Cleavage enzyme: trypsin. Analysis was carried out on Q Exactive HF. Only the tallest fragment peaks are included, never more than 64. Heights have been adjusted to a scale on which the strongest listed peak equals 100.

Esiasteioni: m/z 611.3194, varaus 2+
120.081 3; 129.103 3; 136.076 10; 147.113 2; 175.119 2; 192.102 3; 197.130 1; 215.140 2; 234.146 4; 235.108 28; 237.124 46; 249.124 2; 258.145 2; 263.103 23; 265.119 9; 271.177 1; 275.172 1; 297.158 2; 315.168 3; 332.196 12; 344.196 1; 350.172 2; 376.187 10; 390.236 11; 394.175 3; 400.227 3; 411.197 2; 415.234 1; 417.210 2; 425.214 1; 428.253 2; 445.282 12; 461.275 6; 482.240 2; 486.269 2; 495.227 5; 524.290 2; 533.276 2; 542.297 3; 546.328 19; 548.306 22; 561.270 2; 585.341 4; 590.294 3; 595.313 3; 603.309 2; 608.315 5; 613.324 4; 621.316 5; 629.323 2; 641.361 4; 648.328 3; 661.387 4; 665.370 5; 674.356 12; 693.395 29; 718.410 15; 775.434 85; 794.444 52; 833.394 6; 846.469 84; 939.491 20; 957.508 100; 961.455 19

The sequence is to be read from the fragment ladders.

Neutral precursor mass: 1220.624 Da, from m/z 611.3194 at charge 2+.

y series from the C-terminal end, starting value H2O + H+ (19.018):
y1 147.113: +128.095 = K
y2 275.172: +128.059 = Q
y3 332.196: +57.024 = G
y4 445.282: +113.086 = L/I
y5 546.328: +101.046 = T
y6 693.395: +147.067 = F
y7 794.444: +101.049 = T
y8 957.508: +163.064 = Y
From the end of the y ladder to the whole peptide (MH+): 264.12 = a gap, perhaps T + Y

What the steps support is [264.12]YTFTLGQK; they leave the rest open. I and L are not distinguished.

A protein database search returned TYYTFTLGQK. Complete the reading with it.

264.12 = TY (calculated 264.111)
Total: 1220.608 Da calculated, 1220.624 Da from the precursor.

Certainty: high, 90%
Ions assigned:
147.113,y1
275.172,y2
332.196,y3
445.282,y4
546.328,y5
693.395,y6
794.444,y7
957.508,y8
265.119,b2
129.103,y1-H2O
258.145,y2-NH3
315.168,y3-NH3
428.253,y4-NH3
939.491,y8-H2O
237.124,a2
197.130,int TL-H2O
215.140,int TL
249.124,int TF
350.172,int TFT
120.081,Imm-F
136.076,Imm-Y